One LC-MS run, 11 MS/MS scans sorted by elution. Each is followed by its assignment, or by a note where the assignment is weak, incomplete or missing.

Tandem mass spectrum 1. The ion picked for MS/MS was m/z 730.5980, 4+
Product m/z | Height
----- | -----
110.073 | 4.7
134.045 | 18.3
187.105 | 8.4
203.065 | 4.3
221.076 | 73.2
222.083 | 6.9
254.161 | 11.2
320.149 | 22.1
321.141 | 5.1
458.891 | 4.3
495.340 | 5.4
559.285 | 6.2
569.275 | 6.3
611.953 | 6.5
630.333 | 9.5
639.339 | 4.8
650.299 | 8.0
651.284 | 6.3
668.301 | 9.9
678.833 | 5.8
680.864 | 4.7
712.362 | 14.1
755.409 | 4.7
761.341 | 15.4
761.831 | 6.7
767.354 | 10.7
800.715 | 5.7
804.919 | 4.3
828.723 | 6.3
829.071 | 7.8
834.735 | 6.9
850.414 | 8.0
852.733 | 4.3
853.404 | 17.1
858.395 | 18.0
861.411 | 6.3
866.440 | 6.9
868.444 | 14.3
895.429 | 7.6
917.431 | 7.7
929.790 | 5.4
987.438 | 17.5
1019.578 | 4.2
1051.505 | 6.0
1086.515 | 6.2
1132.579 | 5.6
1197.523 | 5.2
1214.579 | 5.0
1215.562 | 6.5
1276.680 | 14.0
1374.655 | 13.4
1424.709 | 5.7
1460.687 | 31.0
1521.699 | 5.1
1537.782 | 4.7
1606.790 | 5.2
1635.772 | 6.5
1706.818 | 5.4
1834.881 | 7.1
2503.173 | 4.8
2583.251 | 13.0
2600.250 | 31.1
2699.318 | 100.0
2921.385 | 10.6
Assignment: RPLKPS(ph)RSDAADM(ox)LAQVESNHTVVSD
Reliability: 0.60
Competing matches: RPLKPSRS(ph)DAADM(ox)LAQVESNHTVVSD (0.40)
The doubt is over which residue is modified.
Fragment assignments for the first candidate:
134.045 y1
221.076 y2
320.149 y3
858.395 y8
987.438 y9
1086.515 y10
1214.579 y11
254.161 b2
495.340 b4
559.285 b9^2+
1374.655 b12
458.891 b12^3+
1521.699 b13
761.341 b13^2+
853.404 b15^2+
569.275 b15^3+
917.431 b16^2+
611.953 b16^3+
800.715 b21^3+
2600.250 b23
2699.318 b24
203.065 y2-H2O
1197.523 y11-NH3
1019.578 b9-H3PO4
1276.680 b12-H3PO4
678.833 b12-H2O^2+
712.362 b13-H3PO4^2+
868.444 b16-H3PO4^2+
2583.251 b23-NH3
110.073 immonium H

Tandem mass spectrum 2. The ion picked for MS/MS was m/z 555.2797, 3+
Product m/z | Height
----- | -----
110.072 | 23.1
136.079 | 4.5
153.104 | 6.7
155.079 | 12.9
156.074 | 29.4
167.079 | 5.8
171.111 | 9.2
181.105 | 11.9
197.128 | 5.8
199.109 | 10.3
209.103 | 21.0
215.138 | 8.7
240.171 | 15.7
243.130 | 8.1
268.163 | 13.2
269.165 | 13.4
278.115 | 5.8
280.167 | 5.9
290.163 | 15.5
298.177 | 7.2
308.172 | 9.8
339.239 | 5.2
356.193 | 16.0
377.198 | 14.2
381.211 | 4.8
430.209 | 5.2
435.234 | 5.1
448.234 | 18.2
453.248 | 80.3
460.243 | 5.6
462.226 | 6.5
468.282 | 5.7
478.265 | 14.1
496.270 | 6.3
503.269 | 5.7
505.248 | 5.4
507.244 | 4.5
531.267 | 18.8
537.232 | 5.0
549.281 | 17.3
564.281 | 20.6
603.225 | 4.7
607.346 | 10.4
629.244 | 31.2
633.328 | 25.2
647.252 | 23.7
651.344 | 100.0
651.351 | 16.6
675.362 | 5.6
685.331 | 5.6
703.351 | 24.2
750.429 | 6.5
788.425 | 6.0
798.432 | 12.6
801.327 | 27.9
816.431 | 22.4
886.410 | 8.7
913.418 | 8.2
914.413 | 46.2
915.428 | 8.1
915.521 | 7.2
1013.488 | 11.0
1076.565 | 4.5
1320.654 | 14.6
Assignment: HAVS(ph)ATPGLVPTPSLH
Reliability: 0.80
Competing matches: HAVSAT(ph)PGLVPTPSLH (0.20)
The doubt is over which residue is modified.
Fragment assignments for the first candidate:
156.074 y1
269.165 y2
356.193 y3
453.248 y4
651.344 y6
209.103 b2
308.172 b3
647.252 b6
801.327 b8
914.413 b9
1013.488 b10
507.244 b10^2+
435.234 y4-H2O
633.328 y6-H2O
290.163 b3-H2O
377.198 b4-H3PO4
448.234 b5-H3PO4
629.244 b6-H2O
703.351 b8-H3PO4
816.431 b9-H3PO4
915.521 b10-H3PO4
549.281 precursor-H2O^3+
171.111 int(AV)
197.128 int(VP)
199.109 int(TP)
268.163 int(PGL)
280.167 int(VPT-H2O)
298.177 int(VPT)
110.072 immonium H

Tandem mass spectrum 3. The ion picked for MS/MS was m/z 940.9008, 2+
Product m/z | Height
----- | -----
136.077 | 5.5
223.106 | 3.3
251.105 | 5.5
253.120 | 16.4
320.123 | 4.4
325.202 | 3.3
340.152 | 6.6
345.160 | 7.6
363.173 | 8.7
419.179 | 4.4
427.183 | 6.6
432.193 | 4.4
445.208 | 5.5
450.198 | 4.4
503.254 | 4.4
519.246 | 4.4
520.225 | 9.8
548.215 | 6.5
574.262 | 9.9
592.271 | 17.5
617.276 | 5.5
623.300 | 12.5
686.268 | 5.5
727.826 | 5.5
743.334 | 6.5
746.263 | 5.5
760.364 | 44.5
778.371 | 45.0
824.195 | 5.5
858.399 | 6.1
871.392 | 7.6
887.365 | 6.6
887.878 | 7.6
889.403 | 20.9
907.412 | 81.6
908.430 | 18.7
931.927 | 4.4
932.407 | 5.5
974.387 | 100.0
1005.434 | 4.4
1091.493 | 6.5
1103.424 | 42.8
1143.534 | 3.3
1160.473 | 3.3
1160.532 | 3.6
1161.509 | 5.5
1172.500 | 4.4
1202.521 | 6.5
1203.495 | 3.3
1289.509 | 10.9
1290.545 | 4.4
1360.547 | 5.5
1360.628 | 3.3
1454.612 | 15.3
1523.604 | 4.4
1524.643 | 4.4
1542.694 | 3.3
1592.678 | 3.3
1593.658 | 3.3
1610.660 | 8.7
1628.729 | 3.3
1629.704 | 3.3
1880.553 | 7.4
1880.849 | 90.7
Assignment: FGASSAASVEPSS(ph)PVSSYA
Reliability: 0.95
Cleavage: one end was not made by the enzyme
Fragment assignments:
253.120 y2
340.152 y3
427.183 y4
623.300 y6
974.387 y9
1103.424 y10
1202.521 y11
1289.509 y12
1360.547 y13
363.173 b4
450.198 b5
592.271 b7
778.371 b9
907.412 b10
1091.493 b12
1454.612 b15
1005.434 y10-H3PO4
345.160 b4-H2O
432.193 b5-H2O
574.262 b7-H2O
760.364 b9-H2O
889.403 b10-H2O
1160.532 b13-H3PO4
1610.660 b17-H2O
136.077 immonium Y

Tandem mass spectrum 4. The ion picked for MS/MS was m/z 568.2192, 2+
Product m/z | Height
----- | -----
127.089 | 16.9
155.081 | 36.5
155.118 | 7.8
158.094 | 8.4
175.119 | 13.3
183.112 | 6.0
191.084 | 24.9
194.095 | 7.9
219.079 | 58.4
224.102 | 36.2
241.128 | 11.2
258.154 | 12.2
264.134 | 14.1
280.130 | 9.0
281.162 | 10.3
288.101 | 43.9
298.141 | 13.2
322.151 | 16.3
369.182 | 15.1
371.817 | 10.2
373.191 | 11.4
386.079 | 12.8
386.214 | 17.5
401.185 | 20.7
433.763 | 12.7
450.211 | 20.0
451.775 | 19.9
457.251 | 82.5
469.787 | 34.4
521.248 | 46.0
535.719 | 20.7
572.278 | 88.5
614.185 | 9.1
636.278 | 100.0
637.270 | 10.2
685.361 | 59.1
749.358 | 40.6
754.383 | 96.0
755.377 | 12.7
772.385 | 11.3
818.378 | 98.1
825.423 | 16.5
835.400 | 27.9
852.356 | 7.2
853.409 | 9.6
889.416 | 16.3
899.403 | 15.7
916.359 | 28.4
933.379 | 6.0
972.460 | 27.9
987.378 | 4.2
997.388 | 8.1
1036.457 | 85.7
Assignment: none found

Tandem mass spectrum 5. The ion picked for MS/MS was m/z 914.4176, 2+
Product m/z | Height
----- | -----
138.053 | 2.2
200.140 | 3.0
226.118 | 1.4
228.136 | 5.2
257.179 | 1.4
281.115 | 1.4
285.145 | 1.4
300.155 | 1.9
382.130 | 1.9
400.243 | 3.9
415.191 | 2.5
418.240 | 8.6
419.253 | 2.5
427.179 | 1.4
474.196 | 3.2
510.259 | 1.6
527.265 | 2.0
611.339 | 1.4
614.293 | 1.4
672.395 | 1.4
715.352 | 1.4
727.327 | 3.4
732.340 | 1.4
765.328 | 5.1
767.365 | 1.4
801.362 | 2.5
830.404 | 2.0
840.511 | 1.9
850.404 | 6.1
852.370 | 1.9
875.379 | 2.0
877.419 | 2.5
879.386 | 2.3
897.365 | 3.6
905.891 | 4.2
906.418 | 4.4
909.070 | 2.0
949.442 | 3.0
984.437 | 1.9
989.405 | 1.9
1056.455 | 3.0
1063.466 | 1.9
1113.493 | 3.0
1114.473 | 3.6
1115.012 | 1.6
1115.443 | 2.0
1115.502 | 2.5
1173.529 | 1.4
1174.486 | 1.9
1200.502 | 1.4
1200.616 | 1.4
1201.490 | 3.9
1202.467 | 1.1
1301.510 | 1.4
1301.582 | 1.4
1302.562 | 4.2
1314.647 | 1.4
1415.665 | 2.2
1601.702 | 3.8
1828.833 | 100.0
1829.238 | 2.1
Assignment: no reliable match

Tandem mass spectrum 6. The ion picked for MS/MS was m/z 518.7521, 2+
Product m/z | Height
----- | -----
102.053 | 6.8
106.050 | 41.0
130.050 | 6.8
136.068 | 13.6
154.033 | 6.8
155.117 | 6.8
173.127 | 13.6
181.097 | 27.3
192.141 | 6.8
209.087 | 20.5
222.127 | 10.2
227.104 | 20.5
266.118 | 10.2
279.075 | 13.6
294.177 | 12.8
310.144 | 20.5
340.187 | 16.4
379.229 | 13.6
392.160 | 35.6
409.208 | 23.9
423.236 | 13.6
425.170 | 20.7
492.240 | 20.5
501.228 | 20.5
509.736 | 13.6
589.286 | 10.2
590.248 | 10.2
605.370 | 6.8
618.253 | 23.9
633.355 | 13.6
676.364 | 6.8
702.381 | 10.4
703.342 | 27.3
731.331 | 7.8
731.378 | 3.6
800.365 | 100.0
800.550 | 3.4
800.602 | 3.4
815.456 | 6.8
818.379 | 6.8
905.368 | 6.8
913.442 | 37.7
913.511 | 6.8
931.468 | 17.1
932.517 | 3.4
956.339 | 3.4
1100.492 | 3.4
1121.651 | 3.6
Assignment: IPT(ph)PEISLS
Reliability: 0.95
Cleavage: one end was not made by the enzyme
Fragment assignments:
106.050 y1
392.160 b3
618.253 b5
731.331 b6
818.379 b7
931.468 b8
294.177 b3-H3PO4
633.355 b6-H3PO4
800.365 b7-H2O
913.442 b8-H2O
703.342 a6
509.736 precursor-H2O^2+
227.104 int(PE)
279.075 int(PT(ph))
340.187 int(PEI)

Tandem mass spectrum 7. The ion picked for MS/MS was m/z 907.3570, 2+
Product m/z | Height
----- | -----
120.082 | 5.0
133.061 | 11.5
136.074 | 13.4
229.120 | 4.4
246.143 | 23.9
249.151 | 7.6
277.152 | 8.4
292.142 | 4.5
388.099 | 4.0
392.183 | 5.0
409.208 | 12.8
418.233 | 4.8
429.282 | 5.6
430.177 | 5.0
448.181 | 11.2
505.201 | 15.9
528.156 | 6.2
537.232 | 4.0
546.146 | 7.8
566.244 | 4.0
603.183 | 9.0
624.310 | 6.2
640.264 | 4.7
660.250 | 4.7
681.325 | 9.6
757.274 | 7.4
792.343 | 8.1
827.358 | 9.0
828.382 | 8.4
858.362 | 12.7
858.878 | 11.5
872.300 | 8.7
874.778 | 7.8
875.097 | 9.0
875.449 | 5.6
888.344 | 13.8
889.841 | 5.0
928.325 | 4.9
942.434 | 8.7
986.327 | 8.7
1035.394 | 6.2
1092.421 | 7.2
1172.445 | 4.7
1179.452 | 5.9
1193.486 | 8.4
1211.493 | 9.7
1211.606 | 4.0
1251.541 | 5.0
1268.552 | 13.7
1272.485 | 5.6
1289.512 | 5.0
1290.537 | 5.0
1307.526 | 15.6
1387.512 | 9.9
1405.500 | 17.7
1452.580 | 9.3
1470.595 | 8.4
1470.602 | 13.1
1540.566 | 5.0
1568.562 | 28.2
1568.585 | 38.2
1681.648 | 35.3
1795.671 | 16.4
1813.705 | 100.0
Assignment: YGS(ph)GTGPGDNFGSQYLN
Reliability: 0.80
Competing matches: YGSGT(ph)GPGDNFGSQYLN (0.20)
The doubt is over which residue is modified.
Fragment assignments for the first candidate:
133.061 y1
246.143 y2
409.208 y3
624.310 y5
681.325 y6
828.382 y7
942.434 y8
1268.552 y12
603.183 b6
986.327 b10
1405.500 b14
1568.562 b15
1681.648 b16
229.120 y2-NH3
392.183 y3-NH3
1251.541 y12-NH3
448.181 b5-H3PO4
528.156 b5-H2O
505.201 b6-H3PO4
888.344 b10-H3PO4
1092.421 b12-H3PO4
1179.452 b13-H3PO4
1307.526 b14-H3PO4
1387.512 b14-H2O
1470.595 b15-H3PO4
1540.566 a15
858.362 precursor-H3PO4^2+
1813.705 precursor
277.152 int(YL)
120.082 immonium F
136.074 immonium Y

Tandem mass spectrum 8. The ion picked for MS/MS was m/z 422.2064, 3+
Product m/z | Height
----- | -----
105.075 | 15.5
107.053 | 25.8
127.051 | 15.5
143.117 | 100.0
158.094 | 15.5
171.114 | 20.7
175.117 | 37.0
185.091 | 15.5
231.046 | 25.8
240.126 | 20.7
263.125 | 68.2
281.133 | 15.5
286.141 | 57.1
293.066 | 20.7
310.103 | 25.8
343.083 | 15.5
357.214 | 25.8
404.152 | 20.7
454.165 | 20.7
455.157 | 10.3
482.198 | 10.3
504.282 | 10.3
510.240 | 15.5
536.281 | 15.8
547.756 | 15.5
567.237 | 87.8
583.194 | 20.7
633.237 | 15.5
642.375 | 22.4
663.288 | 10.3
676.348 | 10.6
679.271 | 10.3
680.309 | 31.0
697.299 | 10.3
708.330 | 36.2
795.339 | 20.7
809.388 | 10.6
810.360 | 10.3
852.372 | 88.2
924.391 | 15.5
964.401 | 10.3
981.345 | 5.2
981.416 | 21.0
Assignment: GLIGEVIC(gsh)R
Reliability: 0.90
Fragment assignments:
175.117 y1
583.194 y2
795.339 y4
924.391 y5
981.416 y6
547.756 y7^2+
171.114 b2
158.094 y1-NH3
964.401 y6-NH3
482.198 y6-H2O^2+
143.117 a2
286.141 int(GEV)

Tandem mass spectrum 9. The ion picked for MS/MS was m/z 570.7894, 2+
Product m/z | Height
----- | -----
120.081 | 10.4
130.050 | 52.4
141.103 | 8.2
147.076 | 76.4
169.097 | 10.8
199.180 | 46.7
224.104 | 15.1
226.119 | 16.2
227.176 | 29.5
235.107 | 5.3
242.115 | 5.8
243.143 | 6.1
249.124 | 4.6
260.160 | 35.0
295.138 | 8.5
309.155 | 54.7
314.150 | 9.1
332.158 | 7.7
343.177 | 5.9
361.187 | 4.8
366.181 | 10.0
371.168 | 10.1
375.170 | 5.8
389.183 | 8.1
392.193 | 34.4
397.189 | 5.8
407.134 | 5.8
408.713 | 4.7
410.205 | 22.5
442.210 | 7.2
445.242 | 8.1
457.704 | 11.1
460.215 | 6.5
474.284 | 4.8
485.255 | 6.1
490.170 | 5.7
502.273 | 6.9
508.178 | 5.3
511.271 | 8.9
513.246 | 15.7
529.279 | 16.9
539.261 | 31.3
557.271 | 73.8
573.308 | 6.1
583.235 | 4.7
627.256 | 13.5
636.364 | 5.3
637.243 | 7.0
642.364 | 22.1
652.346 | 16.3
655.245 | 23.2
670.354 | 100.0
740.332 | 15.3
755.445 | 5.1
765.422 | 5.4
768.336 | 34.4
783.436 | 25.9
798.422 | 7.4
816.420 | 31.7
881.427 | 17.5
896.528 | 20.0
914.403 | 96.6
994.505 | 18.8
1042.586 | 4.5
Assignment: IIPAGT(ph)TFLQ
Reliability: 0.40
Competing matches: IIPAGTT(ph)FLQ (0.25); something else (0.35)
The doubt is over which residue is modified.
Fragment assignments for the first candidate:
147.076 y1
260.160 y2
914.403 y8
227.176 b2
881.427 b8
994.505 b9
130.050 y1-NH3
816.420 y8-H3PO4
783.436 b8-H3PO4
896.528 b9-H3PO4
199.180 a2
226.119 int(PAG)
407.134 int(PAGT(ph))
508.178 int(PAGT(ph)T)
655.245 int(PAGT(ph)TF)
120.081 immonium F

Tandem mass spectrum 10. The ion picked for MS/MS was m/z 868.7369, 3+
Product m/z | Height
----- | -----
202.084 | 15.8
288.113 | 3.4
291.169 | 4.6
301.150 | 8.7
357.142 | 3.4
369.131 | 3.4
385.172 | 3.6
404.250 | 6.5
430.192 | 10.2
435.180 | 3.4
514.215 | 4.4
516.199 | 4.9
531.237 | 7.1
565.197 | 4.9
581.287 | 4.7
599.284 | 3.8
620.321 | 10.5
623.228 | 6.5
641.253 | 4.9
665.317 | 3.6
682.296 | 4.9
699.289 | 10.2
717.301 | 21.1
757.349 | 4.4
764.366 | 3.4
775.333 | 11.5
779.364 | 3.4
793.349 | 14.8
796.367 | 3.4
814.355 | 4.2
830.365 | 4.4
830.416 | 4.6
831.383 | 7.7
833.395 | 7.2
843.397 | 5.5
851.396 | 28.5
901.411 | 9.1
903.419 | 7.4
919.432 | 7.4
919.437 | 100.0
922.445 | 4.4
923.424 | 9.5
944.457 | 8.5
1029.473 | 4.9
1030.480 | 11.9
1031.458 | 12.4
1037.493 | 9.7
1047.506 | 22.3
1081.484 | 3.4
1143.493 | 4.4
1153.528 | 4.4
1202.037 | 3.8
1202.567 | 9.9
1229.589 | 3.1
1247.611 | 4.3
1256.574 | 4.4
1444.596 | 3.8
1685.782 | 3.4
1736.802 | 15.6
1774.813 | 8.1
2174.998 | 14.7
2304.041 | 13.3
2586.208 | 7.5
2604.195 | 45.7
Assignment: unidentified

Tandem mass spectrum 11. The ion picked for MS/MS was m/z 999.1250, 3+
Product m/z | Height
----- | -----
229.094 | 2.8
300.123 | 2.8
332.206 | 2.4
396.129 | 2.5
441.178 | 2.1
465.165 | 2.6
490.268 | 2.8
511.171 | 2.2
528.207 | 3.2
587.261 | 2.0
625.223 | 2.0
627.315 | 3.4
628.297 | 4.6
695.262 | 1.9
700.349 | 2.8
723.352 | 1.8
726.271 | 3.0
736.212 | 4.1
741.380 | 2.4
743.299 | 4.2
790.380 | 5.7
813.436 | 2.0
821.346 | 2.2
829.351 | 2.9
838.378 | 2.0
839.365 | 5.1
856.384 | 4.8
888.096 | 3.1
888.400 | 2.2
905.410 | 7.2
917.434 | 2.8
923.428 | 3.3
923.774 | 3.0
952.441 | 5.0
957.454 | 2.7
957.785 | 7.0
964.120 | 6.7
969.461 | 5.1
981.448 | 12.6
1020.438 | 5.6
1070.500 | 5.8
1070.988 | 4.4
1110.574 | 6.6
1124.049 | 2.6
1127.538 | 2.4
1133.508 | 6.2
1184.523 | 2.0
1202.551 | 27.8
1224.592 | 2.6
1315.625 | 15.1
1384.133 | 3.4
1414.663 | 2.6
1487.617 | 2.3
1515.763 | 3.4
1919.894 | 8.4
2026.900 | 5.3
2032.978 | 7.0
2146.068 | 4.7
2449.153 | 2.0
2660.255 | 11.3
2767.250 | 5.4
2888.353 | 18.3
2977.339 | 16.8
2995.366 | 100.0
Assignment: not identified

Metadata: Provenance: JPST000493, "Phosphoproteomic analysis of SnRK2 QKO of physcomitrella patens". The sample: organism: Physcomitrella patens. Digest: trypsin. Tandem mass spectra were obtained on TripleTOF 5600.